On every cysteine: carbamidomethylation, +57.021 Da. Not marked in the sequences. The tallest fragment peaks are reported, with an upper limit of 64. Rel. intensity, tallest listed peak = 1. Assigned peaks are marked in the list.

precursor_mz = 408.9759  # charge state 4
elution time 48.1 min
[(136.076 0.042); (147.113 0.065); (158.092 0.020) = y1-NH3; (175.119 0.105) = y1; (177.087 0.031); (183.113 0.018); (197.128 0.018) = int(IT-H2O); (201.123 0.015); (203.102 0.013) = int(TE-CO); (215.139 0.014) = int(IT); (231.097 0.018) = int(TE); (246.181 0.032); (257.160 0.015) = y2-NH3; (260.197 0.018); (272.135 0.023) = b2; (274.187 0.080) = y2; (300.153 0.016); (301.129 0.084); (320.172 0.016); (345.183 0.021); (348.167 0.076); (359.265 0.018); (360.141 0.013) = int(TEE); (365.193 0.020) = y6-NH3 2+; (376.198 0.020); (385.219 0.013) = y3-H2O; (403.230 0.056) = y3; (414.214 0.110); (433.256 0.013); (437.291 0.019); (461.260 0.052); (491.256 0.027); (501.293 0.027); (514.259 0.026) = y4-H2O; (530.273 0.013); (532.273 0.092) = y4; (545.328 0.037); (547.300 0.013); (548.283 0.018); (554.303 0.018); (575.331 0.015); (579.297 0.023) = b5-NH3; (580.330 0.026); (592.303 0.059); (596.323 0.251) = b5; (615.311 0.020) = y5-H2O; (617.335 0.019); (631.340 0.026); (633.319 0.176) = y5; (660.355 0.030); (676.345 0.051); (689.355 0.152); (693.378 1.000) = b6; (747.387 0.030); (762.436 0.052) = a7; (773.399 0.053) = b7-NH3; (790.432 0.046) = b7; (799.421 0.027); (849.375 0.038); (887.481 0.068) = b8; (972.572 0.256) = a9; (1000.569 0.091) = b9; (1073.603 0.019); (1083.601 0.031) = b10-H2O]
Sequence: RDAPRPPPITEEVR
Confidence: almost certain, 99%
Mods: none
Theoretical neutral mass: 1631.8744 Da
Mass error: +0.1 ppm
Explained intensity: 66%
Neutral mass: 1631.874 Da
Order not fixed by the main ion series: R1-D2, A3-R5

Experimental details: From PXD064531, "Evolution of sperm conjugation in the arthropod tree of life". Sample conditions: organism: Cuerna striata; material: spermatostyles (pooled from several males); extract: SDS-PAGE gel slice, in-gel tryptic digest; fraction: gel slice 2. Proteolytic enzyme: trypsin. Instrument for these spectra: Orbitrap Fusion Lumos.